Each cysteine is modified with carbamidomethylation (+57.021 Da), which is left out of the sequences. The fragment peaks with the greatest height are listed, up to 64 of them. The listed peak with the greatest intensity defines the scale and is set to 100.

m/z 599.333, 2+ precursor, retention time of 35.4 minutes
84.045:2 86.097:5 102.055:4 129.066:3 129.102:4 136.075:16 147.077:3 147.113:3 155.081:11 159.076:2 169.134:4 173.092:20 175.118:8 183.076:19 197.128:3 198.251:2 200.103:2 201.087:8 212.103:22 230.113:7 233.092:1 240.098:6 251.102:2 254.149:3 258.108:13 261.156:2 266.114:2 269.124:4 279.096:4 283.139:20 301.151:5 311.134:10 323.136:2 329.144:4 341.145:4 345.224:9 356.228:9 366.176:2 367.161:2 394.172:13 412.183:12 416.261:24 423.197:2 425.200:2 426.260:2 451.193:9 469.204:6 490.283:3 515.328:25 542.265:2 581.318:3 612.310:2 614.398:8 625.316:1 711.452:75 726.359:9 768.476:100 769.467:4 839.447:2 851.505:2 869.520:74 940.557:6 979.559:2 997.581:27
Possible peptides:
1. EAGATGPVVAGLR | 0.99
PTMs: none
Calculated mass: 1196.6513 Da
From protein: Lethal giant larvae (Lgl)-like C-terminal domain-containing protein (SMACR_08603, A0A8S8ZWF4)
Precursor neutral mass: 1196.651 Da
Fragment matches:
175.118,y1
345.224,y3
416.261,y4
515.328,y5
614.398,y6
711.452,y7
356.228,y7++
768.476,y8
869.520,y9
940.557,y10
997.581,y11
201.087,b2
258.108,b3
329.144,b4
851.505,y9-H2O
426.260,y9-H2O++
979.559,y11-H2O
490.283,y11-H2O++
183.076,b2-H2O
240.098,b3-H2O
311.134,b4-H2O
412.183,b5-H2O
469.204,b6-H2O
102.055,a1
173.092,a2
230.113,a3
301.151,a4
129.066,internal AG
155.081,internal GP
159.076,internal TG
169.134,internal PV-CO
197.128,internal PV
200.103,internal AGA
254.149,internal GPV
84.045,immonium E-H2O
86.097,immonium L/I

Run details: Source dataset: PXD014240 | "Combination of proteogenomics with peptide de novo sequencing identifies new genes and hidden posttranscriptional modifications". The sample analysed here came from Sordaria macrospora. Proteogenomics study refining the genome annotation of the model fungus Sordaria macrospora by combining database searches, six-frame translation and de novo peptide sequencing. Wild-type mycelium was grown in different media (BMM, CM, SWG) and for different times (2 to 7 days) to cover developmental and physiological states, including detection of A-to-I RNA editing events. The sample: strain: R19027 (wild type); genotype: wild type; genome: PRJNA391581; material: mycelium; time: 7 days; medium: BMM liquid medium; method: trypsin digestion, pH 8. enzyme=trypsin.